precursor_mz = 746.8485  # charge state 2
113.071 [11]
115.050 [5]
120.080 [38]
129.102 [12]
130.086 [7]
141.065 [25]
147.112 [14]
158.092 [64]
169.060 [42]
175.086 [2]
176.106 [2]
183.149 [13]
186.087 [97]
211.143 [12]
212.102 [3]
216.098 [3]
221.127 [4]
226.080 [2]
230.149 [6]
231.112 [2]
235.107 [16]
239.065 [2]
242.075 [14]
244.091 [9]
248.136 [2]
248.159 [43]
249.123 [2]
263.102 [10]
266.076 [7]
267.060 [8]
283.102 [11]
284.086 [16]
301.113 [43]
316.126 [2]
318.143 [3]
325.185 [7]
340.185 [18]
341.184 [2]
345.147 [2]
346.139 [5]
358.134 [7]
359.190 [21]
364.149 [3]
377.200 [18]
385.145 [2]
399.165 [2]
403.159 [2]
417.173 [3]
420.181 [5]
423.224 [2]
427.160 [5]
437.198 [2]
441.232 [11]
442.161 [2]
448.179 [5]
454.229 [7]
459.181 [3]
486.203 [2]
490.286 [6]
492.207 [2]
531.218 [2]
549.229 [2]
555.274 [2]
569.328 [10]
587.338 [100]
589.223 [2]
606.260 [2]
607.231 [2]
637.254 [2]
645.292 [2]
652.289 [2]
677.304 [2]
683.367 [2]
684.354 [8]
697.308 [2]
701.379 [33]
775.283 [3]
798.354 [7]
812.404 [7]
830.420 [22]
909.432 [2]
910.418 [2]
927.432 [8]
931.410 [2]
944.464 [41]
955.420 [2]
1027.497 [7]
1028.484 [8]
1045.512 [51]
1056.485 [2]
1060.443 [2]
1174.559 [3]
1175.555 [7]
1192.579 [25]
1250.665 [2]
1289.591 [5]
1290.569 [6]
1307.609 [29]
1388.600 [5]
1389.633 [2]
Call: NADFTNENPLETK [confident]
Formula: C63H97N17O25; Theoretical neutral mass: 1491.6842 Da; Matched intensity: 86%; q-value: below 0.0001; Observed mass: 1491.682 Da
Ions assigned:
587.338,y5
186.087,b2
158.092,a2
1045.512,y9
301.113,b3
248.159,y2
169.060,b2-NH3
944.464,y8
120.080,immonium F
701.379,y6
1307.609,y11
1192.579,y10
830.420,y7
359.190,y3-H2O
377.200,y3
340.185,PLE internal
284.086,b3-NH3
235.107,DF-CO internal
147.112,y1
183.149,PL-CO internal
129.102,y1-H2O
211.143,PL internal
441.232,PLET internal
283.102,b3-H2O
569.328,y5-H2O
263.102,DF internal
244.091,NE internal
927.432,y8-NH3
1028.484,y9-NH3
684.354,y6-NH3
454.229,ENPL internal
1027.497,y9-H2O
325.185,NPL internal
1175.555,y10-NH3
358.134,NEN internal
130.086,y1-NH3
812.404,y7-H2O
490.286,y4
230.149,y2-H2O
1290.569,y11-NH3
346.139,DFT-H2O internal
448.179,b4
1289.591,y11-H2O
221.127,FT-CO internal
459.181,TNEN internal
216.098,TN internal
364.149,DFT internal
775.283,b7-NH3
212.102,NP internal
1174.559,y10-H2O
683.367,y6-H2O
249.123,FT internal
492.207,FTNE internal
531.218,b5-H2O
549.229,b5
226.080,NE-H2O internal
231.112,FT-H2O internal

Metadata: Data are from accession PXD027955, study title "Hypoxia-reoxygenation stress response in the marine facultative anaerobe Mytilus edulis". Sample: Mytilus edulis. Experimental condition: material: digestive gland mitochondria; extract: phosphoprotein enrichment; treatment: hypoxia-reoxygenation (10 min anoxia, 15 min reoxygenation). The peptides come from proteins digested with trypsin. MS/MS acquired on Q Exactive.